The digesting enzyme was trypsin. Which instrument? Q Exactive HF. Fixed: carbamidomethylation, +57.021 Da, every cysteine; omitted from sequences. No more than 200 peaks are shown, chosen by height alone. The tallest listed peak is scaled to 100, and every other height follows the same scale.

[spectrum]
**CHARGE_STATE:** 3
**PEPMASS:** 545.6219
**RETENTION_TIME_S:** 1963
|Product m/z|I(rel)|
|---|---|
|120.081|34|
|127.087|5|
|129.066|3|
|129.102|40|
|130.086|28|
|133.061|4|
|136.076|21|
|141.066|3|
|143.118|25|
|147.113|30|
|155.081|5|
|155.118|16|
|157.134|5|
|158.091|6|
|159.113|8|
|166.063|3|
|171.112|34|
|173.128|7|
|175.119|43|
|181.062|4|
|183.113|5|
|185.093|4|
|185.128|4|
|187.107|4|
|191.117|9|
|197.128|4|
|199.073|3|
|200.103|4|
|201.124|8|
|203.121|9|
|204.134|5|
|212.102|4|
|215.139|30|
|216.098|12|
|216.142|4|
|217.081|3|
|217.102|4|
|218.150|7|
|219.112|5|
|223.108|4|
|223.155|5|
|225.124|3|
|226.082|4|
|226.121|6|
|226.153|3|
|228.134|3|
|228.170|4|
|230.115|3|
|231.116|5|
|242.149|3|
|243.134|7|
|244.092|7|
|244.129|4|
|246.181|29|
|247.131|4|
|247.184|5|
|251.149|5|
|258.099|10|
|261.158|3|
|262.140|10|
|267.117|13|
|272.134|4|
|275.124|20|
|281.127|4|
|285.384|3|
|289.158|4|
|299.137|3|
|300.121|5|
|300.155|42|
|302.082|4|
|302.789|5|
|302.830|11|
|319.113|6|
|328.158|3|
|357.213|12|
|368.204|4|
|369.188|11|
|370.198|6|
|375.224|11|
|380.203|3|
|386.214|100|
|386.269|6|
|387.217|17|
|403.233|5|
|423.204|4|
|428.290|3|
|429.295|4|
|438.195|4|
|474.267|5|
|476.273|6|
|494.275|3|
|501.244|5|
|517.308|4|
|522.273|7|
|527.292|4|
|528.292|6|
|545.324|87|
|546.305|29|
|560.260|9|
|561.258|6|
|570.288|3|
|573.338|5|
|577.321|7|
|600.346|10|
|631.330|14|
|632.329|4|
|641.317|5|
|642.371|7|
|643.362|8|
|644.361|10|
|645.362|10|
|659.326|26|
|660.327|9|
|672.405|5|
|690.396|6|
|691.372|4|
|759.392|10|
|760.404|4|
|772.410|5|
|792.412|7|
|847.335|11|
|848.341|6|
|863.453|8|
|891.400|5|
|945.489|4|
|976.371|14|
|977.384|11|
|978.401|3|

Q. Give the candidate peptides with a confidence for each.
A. HHIDGVIATNTTLDK (confidence 0.99)

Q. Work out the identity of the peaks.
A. y1-H2O at 129.102, y1-NH3 at 130.086, y1 at 147.113, y2-H2O at 244.129, a2 at 247.131, y2 at 262.140, b2 at 275.124, y5++ at 289.158, y3-H2O at 357.213, b3-H2O at 370.198, y3 at 375.224, y4 at 476.273, b5 at 560.260, b5 iso1 at 561.258, y5 at 577.321, a6 at 631.330, a6 iso1 at 632.329, b6-H2O at 641.317, b6 at 659.326, b6 iso1 at 660.327, y6 at 691.372, b7 at 772.410, y7 at 792.412, y8 at 863.453

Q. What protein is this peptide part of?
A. Dihydroorotate dehydrogenase (quinone) (pyrD, B4EVC3, Proteus mirabilis), residues 237 to 251.